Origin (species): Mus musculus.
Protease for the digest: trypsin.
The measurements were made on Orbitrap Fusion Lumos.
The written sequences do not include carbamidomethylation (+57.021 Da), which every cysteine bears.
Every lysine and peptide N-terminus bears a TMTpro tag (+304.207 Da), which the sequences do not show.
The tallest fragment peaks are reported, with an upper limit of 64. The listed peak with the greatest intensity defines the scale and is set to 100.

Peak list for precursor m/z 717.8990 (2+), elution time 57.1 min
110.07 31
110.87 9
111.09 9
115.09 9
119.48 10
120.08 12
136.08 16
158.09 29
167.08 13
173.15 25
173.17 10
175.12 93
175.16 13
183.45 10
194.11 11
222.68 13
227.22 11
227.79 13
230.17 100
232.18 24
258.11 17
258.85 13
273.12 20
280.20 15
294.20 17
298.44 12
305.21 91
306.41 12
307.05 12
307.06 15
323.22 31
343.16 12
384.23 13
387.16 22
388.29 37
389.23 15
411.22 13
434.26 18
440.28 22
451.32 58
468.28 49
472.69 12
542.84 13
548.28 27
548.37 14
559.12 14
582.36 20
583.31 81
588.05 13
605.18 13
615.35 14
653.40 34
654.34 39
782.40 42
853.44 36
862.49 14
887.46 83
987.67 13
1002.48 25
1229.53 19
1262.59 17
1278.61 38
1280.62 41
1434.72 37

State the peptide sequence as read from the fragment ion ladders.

Given a precursor m/z of 717.8990 and a charge of 2+, the neutral mass equals 1433.783 Da.

y series (read from the C-terminus; start 19.018, water plus a proton):
y1 451.32: +432.30 = K(+304.21)
y2 582.36: +131.04 = M
y3 653.40: +71.04 = A
From the final y ion to the full peptide (MH+): 781.39 = an unresolved gap

b series, read from the N-terminus, beginning at a proton (1.007):
b1 468.28: +467.27 = Y with the terminal +304.21
b2 583.31: +115.03 = D
b3 654.34: +71.03 = A
b4 782.40: +128.06 = Q
b5 853.44: +71.04 = A
Whole peptide (MH+, less water) minus the last b ion: 563.34 = a mass that would fit K(+304.21) + M

Matched peptide: YDAQAMK. Calculated mass: 1433.783 Da.

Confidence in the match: almost certain, 99%
What each peak is: 451.32 = y1 | 582.36 = y2 | 653.40 = y3 | 468.28 = b1 | 583.31 = b2 | 654.34 = b3 | 782.40 = b4 | 853.44 = b5 | 440.28 = a1 | 136.08 = immonium Y | 305.21 = tag ion